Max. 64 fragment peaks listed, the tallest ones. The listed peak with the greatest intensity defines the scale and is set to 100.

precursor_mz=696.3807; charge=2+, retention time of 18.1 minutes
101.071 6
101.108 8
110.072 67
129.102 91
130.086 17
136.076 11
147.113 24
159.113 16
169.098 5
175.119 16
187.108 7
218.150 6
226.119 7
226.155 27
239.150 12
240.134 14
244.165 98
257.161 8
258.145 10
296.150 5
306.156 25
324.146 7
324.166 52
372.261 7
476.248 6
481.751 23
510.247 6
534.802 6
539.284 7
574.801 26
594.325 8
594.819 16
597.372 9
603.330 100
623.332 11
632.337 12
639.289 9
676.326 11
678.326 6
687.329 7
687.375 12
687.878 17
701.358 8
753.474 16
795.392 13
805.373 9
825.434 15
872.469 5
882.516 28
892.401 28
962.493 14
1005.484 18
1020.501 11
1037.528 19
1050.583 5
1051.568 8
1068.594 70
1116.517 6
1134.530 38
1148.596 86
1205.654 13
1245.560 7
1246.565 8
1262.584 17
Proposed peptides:
1. SVHWERPQKPK [99%]
Modified residues: none
Calculated mass: 1390.7470 Da
Share of listed intensity explained: 74%
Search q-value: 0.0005
Source protein: Alpha-2-macroglobulin (A2M, P01023)
Protein positions: 1180-1190
Protein's organism: Homo sapiens
Residues the ladder does not order: S1-V2, P7-Q8
Peak labels: 101.071 Q immonium, 101.108 K immonium, 110.072 H immonium, 129.102 y1-H2O, 130.086 y1-NH3, 147.113 y1, 159.113 a2, 169.098 b2-H2O, 187.108 b2, 226.119 internal PQ, 226.155 y2-H2O, 244.165 y2, 257.161 internal QK, 296.150 internal HW-CO, 306.156 b3-H2O, 324.146 internal HW, 324.166 b3, 372.261 y3, 510.247 b4, 534.802 y8^2, 574.801 b9^2, 594.325 y9-H2O^2, 594.819 y9-NH3^2, 597.372 y5, 603.330 y9^2, 623.332 b10^2, 639.289 b5, 687.375 p-H2O^2, 687.878 p-H2O^2 iso1, 753.474 y6, 795.392 b6, 882.516 y7, 1020.501 b8, 1050.583 y8-H2O, 1051.568 y8-NH3, 1068.594 y8, 1148.596 b9, 1205.654 y9

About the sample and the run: The study covers Homo sapiens and Mycobacterium tuberculosis H37Rv. Sample conditions: material: exhaled breath condensate; extract: total protein, trypsin digest. Digestion protease: trypsin. Source instrument: Q Exactive HF-X.